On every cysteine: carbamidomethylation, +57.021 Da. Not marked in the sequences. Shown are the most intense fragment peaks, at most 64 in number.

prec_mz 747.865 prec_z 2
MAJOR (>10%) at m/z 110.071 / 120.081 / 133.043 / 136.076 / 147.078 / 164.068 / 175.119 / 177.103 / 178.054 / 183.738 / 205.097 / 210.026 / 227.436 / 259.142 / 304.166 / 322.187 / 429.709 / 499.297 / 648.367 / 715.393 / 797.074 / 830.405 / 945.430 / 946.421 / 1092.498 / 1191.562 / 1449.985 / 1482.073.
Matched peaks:
mz,ion
1092.50,y9
304.17,b3
945.43,y8
120.08,imm. F
205.10,b2
499.30,y4
1191.56,y10
830.41,y7
177.10,a2
175.12,y1
Candidates, best first:
  GFVVFDDSEPVQR, probability 0.99
PTMs: none
Elemental formula: C67H99N17O22
Calculated monoisotopic mass: 1493.7151 Da
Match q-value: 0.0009
Precursor neutral mass: 1493.715 Da
Specificity: one end was not made by the enzyme
Residues whose order the peaks leave open: G1-F2, D7-E9, P10-Q12

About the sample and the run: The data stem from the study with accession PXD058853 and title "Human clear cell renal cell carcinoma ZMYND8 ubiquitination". The sample derives from Homo sapiens. The sample: strain: HEK293T; material: cell lysate immunoprecipitate; genotype: overexpression of tagged ZMYND8, ubiquitin and SPOP. The peptides come from proteins digested with trypsin. The mass spectrometer was LTQ Orbitrap Elite. The software merged each recognised isotope cluster into one peak at charge 1.